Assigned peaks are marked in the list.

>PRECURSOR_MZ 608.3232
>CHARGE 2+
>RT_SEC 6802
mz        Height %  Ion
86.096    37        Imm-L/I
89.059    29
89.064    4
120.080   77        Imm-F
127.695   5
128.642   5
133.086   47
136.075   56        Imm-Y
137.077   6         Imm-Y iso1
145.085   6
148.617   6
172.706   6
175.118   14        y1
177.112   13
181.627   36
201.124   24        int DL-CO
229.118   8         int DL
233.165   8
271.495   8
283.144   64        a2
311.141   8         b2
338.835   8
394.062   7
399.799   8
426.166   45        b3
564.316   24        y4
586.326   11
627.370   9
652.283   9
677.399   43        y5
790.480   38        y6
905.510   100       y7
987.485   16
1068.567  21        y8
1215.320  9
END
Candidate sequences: {"FYDLIELFR": "confident"}
Modifications: none | Explained intensity: 69% | Neutral mass: 1214.632 Da | Termini: one end was not made by the enzyme

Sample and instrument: Origin (species): Arabidopsis thaliana. Protease used: trypsin. Instrument: Orbitrap Fusion; fragmentation: HCD.